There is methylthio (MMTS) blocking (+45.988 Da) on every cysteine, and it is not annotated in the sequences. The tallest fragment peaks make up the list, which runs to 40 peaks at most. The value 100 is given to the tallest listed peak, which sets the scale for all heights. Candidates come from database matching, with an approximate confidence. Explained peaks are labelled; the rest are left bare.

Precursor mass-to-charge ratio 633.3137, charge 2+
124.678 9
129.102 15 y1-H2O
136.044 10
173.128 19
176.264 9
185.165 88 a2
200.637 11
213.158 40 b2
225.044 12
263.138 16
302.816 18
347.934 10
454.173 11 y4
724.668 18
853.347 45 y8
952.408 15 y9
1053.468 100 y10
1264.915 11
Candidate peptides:
- VITVDGNICTGK [90%]
Modifications: only the fixed ones
Chemical formula: C52H92N14O18S2
Calculated mass: 1264.6155 Da
Precursor error: -2.1 ppm
Explained intensity: 69%
Cleavages seen: 4 of 11
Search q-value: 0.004
Measured neutral mass: 1264.613 Da
Residues the ladder does not order: V1-I2, D5-I8, C9-K12

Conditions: Organism: Homo sapiens. Sample details: strain: HEK293T; material: whole-cell lysate; extract: none (whole-cell digest); pool: Control-PEROXO and HA-PEROXO cells combined, high pH fractionated. Protein cleavage by trypsin. Measured on Q Exactive HF-X.